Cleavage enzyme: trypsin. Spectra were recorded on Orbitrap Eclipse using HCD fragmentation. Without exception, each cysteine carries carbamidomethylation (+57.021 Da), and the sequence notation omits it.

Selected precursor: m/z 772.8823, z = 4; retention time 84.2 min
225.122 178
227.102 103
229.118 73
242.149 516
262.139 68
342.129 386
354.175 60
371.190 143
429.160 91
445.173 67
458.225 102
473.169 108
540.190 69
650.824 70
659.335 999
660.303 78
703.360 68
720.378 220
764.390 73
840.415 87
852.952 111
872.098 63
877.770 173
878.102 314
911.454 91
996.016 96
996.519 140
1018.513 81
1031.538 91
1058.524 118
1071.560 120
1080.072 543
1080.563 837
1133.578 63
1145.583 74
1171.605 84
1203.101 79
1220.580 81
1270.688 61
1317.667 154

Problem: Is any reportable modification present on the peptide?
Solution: No, none.

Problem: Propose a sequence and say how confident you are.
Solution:
1. LQESPEDMPAGQTPHTVVLFAHNDLVDK: confident, 99%

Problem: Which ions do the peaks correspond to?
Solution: 262.139 y2, 703.360 y6, 840.415 y7, 911.454 y8, 1058.524 y9, 1171.605 y10, 1270.688 y11, 852.952 y15^2, 996.016 y18^2, 1031.538 y19^2, 1080.072 y20^2, 720.378 y20^3, 1145.583 y21^2, 1203.101 y22^2, 877.770 y24^3, 242.149 b2, 371.190 b3, 458.225 b4, 1071.560 y20-NH3^2, 225.122 b2-NH3, 227.102 int. PE, 229.118 int. DL, 342.129 int. PED, 354.175 int. PAGQ, 429.160 int. SPED, 473.169 int. PEDM, 878.102 y24^3 13C, 996.519 y18^2 13C

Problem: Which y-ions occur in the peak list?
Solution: y2, y6, y7, y8, y9, y10, y11, y15, y18, y19, y20, y21, y22 and y24.

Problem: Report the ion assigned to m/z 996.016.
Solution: You are looking at y18^2 at m/z 996.016, which corresponds to the last 18 residues (GQTPHTVVLFAHNDLVDK), charge 2+.

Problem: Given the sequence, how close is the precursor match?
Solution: The expected m/z is 772.8816, making the error +1.0 ppm.

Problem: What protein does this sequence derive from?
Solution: DNA replication licensing factor MCM4 (H671_4g12056, A0A061I3T5), residues 382 to 409 (shared; other genes: 1).